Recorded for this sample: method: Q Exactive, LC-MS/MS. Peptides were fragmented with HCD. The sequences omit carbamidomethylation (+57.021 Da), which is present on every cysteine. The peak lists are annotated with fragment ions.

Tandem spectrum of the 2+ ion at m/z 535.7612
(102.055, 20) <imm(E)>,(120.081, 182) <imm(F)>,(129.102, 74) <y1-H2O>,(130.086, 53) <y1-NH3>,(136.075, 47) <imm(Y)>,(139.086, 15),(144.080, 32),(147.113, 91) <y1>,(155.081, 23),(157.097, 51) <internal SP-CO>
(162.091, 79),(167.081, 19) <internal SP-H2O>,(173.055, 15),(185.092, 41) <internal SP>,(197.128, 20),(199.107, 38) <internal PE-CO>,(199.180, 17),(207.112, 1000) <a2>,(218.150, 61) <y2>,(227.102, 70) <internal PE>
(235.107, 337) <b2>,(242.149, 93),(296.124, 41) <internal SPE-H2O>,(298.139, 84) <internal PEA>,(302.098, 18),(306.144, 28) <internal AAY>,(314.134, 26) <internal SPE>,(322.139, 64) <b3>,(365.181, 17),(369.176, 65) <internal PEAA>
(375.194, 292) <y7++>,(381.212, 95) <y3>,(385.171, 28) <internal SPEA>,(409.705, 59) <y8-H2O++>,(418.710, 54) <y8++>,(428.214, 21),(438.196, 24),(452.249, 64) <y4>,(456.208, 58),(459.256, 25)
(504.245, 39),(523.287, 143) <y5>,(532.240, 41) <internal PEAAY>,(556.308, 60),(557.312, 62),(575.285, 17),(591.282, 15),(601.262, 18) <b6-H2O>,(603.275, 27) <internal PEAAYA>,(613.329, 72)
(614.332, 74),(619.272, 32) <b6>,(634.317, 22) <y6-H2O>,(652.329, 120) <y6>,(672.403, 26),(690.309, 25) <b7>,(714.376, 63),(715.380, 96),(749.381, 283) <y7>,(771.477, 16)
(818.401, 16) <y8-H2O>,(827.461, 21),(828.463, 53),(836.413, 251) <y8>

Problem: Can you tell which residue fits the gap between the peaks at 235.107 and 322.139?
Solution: Observed 87.032, residue mass 87.032, matched to serine (S).

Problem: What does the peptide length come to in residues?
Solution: Its length is 10 residues.

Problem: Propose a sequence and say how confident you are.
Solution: SFSPEAAYAK (0.99)

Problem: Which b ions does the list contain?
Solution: b2, b3, b6 and b7.